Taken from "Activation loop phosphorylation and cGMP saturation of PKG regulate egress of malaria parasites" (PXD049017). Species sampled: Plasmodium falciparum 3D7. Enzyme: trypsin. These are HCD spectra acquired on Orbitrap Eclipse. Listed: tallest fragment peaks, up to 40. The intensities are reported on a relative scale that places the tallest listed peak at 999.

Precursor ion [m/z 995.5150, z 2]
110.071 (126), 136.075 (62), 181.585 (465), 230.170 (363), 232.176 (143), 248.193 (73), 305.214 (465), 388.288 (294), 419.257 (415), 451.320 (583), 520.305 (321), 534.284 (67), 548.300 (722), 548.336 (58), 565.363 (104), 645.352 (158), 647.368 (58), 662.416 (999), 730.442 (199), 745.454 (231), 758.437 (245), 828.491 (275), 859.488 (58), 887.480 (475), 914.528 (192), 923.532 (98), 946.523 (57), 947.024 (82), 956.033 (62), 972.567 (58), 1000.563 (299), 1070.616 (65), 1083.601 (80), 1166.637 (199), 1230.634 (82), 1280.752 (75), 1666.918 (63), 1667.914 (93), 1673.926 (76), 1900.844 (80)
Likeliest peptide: [+304.2071]-NEPIELM[+15.9949]T[+79.9663]PNK[+304.2071] [very high]
Modifications: a TMTpro tag on the N-terminus, oxidation on M7, phosphorylation on T8 and a TMTpro tag on K11
Formula: C71[13C]14H143N16[15N]4O29PS
Calculated monoisotopic mass: 1989.0139 Da
Backbone bonds with an ion: 9 of 10
From protein: Uncharacterized protein (PF3D7_1237500, Q8I548)
Species: Plasmodium falciparum
Observed mass: 1989.015 Da
Marked peaks: {"y1": 451.320, "y2": 565.363, "y3": 662.416, "b1": 419.257, "b2": 548.300, "b3": 645.352, "b4": 758.437, "b5": 887.480, "b6": 1000.563, "y2-NH3": 548.336, "y4-H3PO4": 745.454, "b7-CH4SO": 1083.601, "b8-H3PO4": 1230.634, "a2": 520.305, "a4": 730.442, "a5": 859.488, "a6": 972.567, "parent-H3PO4++": 946.523, "tag ion": 305.214, "parent-H3PO4++ 13C": 947.024}